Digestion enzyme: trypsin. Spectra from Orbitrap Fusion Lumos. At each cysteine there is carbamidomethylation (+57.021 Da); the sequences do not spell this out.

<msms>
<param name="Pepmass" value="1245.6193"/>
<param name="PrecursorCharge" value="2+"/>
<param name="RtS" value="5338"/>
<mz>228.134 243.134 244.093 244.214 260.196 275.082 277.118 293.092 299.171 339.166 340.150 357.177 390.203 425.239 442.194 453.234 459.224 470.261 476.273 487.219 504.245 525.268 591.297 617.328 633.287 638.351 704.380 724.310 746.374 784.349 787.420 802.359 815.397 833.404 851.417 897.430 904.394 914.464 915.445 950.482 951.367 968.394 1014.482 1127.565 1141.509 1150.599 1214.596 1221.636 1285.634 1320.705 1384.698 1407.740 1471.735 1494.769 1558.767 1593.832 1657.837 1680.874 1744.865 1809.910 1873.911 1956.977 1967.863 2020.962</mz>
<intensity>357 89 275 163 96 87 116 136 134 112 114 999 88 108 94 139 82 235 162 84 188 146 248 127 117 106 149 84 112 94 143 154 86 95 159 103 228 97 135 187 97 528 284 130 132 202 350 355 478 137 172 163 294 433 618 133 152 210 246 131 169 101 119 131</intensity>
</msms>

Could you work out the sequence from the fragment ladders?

A neutral mass of 2489.224 Da follows from the precursor at m/z 1245.6193 with charge 2+.

The y series goes from the C-terminus, and its starting value is water plus a proton (19.018):
y2 260.196: +241.178 = tentatively K + L/I, order unknown
y4 476.273: +216.077 = tentatively D + T, or E + S, order unknown
y5 591.297: +115.024 = D
y6 704.380: +113.083 = L/I
y7 851.417: +147.037 = M(+15.99)
y8 1014.482: +163.065 = Y
y9 1127.565: +113.083 = L/I
y10 1214.596: +87.031 = S
y11 1285.634: +71.038 = A
y12 1384.698: +99.064 = V
y13 1471.735: +87.037 = S
y14 1558.767: +87.032 = S
y15 1657.837: +99.070 = V
y16 1744.865: +87.028 = S
y17 1873.911: +129.046 = E
y18 2020.962: +147.051 = F
From the final y ion to the whole peptide (MH+): 469.27 = residues left unassigned

b series | from N-terminus | start H+ (1.007):
b2 228.134: +227.127 = tentatively A + R, or L/I + N, or Q + V, order unknown
b3 357.177: +129.043 = E
b4 470.261: +113.084 = L/I
b5 617.328: +147.067 = F
b6 746.374: +129.046 = E
b7 833.404: +87.030 = S

Sequence with mass gaps: <227.127>ELFESVSSVASLYM[Oxidation]LD<216.077><241.178>. L stands for leucine or isoleucine, which have the same mass.

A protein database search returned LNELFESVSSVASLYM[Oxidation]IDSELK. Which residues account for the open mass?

The gap of 227.127 is LN, calculated 227.127.
The gap of 216.077 is SE, calculated 216.075.
The gap of 241.178 is LK, calculated 241.179.
Total: 2489.225 Da calculated, 2489.224 Da from the precursor.

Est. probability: 99%
Annotation: 260.196 y2; 476.273 y4; 591.297 y5; 704.380 y6; 851.417 y7; 1014.482 y8; 1127.565 y9; 1214.596 y10; 1285.634 y11; 1384.698 y12; 1471.735 y13; 1558.767 y14; 1657.837 y15; 1744.865 y16; 1873.911 y17; 2020.962 y18; 228.134 b2; 357.177 b3; 470.261 b4; 617.328 b5; 746.374 b6; 833.404 b7; 787.420 y7-64; 950.482 y8-64; 1150.599 y10-64; 1221.636 y11-64; 1320.705 y12-64; 1407.740 y13-64; 1494.769 y14-64; 1593.832 y15-64; 1680.874 y16-64; 1809.910 y17-64; 1956.977 y18-64; 339.166 b3-18; 340.150 b3-17; 453.234 b4-17; 815.397 b7-18; 914.464 b8-18; 915.445 b8-17; 243.134 int EL; 244.093 int NE; 277.118 int FE; 390.203 int ELF; 504.245 int NELF